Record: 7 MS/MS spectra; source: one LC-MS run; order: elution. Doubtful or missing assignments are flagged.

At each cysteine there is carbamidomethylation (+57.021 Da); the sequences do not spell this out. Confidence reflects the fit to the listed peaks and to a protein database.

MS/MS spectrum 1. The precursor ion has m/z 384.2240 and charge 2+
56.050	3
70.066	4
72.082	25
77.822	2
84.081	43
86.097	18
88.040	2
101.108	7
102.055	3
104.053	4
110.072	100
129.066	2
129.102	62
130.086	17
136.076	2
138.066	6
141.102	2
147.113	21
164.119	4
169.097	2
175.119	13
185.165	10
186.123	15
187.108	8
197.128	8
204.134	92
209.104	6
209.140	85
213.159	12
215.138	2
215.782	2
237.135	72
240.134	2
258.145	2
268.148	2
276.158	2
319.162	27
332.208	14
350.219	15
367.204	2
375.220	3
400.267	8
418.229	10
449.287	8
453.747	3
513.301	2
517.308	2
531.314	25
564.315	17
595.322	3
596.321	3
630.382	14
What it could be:
#1 HVGVVEK 75%
#2 none of these 25%
Fragment assignments: y_1 = 147.11, y_2 = 276.16, y_3 = 375.22, y_5 = 531.31, y_6 = 630.38, b_2 = 237.14, y_1-H2O = 129.10, y_1-NH3 = 130.09, y_2-H2O = 258.15, y_5-H2O = 513.30, a_2 = 209.14, imm. V = 72.08, imm. K-NH3 = 84.08, imm. K = 101.11, imm. E = 102.06, imm. H = 110.07

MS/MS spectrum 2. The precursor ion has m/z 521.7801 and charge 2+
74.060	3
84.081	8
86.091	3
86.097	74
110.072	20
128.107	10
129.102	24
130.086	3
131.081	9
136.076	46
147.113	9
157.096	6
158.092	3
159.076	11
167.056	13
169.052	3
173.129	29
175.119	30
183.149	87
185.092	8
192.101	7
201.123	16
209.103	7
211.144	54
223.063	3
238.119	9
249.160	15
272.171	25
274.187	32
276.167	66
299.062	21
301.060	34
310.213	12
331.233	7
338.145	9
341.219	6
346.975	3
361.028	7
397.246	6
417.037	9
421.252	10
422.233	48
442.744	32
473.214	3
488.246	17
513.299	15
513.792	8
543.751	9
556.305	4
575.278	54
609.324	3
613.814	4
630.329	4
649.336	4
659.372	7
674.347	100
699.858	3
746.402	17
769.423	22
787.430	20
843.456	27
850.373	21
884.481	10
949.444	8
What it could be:
#1 GLTPVSESPR 55%
#2 GTLPVSESPR 15%
#3 none of these 30%
The peaks leave doubt about the order of one residue pair.
Fragment assignments, assuming the first: y_1 = 175.12, y_2 = 272.17, y_4 = 488.25, y_5 = 575.28, y_6 = 674.35, y_1-NH3 = 158.09, imm. T = 74.06, imm. L/I = 86.10

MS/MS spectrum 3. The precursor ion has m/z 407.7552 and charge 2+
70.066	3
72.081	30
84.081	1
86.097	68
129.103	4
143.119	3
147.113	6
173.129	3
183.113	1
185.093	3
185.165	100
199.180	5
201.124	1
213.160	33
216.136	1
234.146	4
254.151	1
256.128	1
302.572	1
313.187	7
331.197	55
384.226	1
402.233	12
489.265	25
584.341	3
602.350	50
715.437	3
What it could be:
#1 VIISPASK 90%
Precursor error: -0.2 ppm
Fragment assignments: y_1 = 147.11, y_2 = 234.15, y_4 = 402.23, y_5 = 489.27, y_6 = 602.35, y_7 = 715.44, b_2 = 213.16, y_1-H2O = 129.10, y_2-H2O = 216.14, y_4-H2O = 384.23, y_6-H2O = 584.34, a_2 = 185.17, IS-CO internal = 173.13, IS-H2O internal = 183.11, SP internal = 185.09, IS internal = 201.12, SPA internal = 256.13, imm. P = 70.07, imm. V = 72.08, imm. K-NH3 = 84.08, imm. L/I = 86.10

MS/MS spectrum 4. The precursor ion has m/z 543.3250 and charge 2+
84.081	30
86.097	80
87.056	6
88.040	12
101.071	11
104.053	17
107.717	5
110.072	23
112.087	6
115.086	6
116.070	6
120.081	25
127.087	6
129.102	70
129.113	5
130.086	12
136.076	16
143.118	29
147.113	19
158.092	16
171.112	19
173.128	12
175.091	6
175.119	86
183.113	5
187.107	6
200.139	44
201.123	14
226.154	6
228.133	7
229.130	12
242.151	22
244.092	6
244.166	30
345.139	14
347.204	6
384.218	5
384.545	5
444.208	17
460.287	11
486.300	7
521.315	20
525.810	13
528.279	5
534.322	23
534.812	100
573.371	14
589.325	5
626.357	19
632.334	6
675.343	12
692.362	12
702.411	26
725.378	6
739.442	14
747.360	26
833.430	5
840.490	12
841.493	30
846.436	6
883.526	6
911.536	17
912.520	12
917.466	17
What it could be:
#1 EIRNIITAR 75%
#2 none of these 25%
Fragment assignments: y_1 = 175.12, y_3 = 347.20, y_4 = 460.29, y_5 = 573.37, b_5 = 626.36, b_6 = 739.44, b_7 = 840.49, b_8 = 911.54, y_1-NH3 = 158.09, y_2-NH3 = 229.13, precursor-H2O 2+ = 534.32, precursor-NH3 2+ = 534.81, imm. L/I = 86.10, imm. N = 87.06, imm. R-NH3 = 112.09, imm. R = 129.11
Likely also present: GIAVDTEAVGR [z=2] - b_2 = 171.11, b_3 = 242.15, y_6 = 632.33, y_7 = 747.36, y_8 = 846.44, y_9 = 917.47

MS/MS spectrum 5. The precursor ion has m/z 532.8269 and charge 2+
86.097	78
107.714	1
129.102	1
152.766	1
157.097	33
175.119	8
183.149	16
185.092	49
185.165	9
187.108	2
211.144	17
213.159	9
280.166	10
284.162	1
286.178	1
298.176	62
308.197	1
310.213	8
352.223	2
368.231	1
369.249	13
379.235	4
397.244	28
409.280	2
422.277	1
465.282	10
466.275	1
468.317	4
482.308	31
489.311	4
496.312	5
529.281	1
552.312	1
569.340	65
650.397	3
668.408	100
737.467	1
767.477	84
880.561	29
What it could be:
#1 SPILSPVPVR 55%
#2 none of these 45%
Fragment assignments: y_1 = 175.12, y_7 = 767.48, y_8 = 880.56, y_9 2+ = 489.31, b_2 = 185.09, b_3 = 298.18, b_3-H2O = 280.17, a_2 = 157.10, PI-CO internal = 183.15, PI internal = 211.14, SPV internal = 284.16, LSPV internal = 397.24, imm. L/I = 86.10

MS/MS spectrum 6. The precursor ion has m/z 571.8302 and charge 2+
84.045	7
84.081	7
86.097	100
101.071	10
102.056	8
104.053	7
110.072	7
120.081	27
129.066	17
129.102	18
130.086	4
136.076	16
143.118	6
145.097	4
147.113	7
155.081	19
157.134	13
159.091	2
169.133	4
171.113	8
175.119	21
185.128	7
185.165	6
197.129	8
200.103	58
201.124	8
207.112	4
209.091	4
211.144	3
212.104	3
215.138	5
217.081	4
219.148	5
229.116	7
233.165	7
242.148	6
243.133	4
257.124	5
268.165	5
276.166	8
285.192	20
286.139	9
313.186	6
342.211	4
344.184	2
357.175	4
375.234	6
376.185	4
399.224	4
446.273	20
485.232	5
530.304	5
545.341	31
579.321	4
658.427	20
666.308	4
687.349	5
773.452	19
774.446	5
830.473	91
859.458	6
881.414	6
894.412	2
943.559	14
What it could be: not identified

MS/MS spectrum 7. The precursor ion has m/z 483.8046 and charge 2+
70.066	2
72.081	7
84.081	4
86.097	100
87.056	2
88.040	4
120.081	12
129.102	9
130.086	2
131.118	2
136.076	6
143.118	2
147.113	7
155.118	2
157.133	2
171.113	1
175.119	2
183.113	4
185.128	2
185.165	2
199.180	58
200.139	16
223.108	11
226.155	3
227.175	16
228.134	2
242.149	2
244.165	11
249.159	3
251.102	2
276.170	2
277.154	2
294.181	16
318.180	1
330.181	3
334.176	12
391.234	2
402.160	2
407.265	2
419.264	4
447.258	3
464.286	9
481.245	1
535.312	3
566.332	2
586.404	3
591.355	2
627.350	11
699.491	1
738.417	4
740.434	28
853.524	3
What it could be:
#1 LLIYGFLK 70%
#2 LLIYGLFK 25%
The peaks leave doubt about the order of one residue pair.
Fragment assignments, assuming the first: y_1 = 147.11, y_3 = 407.27, y_4 = 464.29, y_5 = 627.35, y_6 = 740.43, y_7 = 853.52, b_2 = 227.18, y_1-H2O = 129.10, y_1-NH3 = 130.09, y_4-NH3 = 447.26, a_2 = 199.18, IY-CO internal = 249.16, IY internal = 277.15, GFL internal = 318.18, IYG internal = 334.18, IYGF internal = 481.25, imm. K-NH3 = 84.08, imm. L/I = 86.10, imm. F = 120.08, imm. Y = 136.08

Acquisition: Cleavage enzyme: trypsin. Instrument of acquisition: Q Exactive HF.